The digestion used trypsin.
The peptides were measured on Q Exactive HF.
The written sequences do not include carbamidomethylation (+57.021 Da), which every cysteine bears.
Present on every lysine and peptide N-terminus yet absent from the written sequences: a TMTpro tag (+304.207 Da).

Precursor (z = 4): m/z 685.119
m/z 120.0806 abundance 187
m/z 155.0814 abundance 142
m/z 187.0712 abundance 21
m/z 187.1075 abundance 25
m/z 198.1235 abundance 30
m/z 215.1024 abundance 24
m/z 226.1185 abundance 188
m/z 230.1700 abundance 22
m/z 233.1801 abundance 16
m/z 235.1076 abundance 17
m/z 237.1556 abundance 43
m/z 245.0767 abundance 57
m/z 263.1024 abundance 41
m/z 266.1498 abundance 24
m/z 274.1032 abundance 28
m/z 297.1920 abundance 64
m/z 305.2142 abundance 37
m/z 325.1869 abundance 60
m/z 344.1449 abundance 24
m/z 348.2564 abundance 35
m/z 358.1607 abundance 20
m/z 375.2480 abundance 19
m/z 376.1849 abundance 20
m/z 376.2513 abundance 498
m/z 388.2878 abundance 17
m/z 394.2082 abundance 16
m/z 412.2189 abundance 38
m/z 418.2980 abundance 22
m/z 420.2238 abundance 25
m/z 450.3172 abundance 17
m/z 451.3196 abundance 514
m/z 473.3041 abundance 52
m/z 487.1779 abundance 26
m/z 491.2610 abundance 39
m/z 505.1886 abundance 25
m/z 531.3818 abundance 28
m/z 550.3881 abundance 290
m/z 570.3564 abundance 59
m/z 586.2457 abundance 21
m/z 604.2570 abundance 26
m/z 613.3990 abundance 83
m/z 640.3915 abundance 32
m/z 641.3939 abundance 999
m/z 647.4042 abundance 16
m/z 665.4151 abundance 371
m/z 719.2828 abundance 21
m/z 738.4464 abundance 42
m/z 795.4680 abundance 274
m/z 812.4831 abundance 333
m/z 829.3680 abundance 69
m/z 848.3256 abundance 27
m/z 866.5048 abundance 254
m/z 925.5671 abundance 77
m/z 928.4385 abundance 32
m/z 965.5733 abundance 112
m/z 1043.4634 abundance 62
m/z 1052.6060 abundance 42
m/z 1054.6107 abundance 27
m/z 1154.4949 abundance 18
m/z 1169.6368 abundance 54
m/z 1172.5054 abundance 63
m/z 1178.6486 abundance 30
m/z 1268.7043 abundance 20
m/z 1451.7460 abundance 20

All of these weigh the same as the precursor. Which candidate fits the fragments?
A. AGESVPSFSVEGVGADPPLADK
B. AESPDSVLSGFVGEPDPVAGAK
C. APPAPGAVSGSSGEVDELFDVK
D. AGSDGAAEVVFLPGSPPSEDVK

C
Matched ions (b and y): 3 for A, 3 for B, 17 for C and 4 for D.

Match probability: 99%
Peaks accounted for:
641.3939: b4
451.3196: y1
376.2513: b1
665.4151: y3
812.4831: y4
550.3881: y2
795.4680: b6
866.5048: b7
226.1185: internal APG
120.0806: imm(F)
155.0814: internal PG
965.5733: b8
613.3990: a4
925.5671: y5
325.1869: internal PGAV
570.3564: b3
245.0767: internal DE
1169.6368: y7
473.3041: b2
738.4464: b5
1052.6060: b9
263.1024: internal FD
491.2610: internal PPAPGA
412.2189: internal PGAVS
305.2142: cleaved tag
348.2564: a1
1178.6486: b11-H2O
274.1032: internal SGE
1054.6107: y6
420.2238: internal PPAPG
187.1075: internal VS
344.1449: internal EVD
266.1498: internal PPA
215.1024: internal VD
187.0712: internal GE
376.1849: internal LFD
1268.7043: y8
358.1607: internal DEL
1451.7460: b14-H2O
235.1076: internal FD-CO
647.4042: y3-H2O
394.2082: internal PAPGA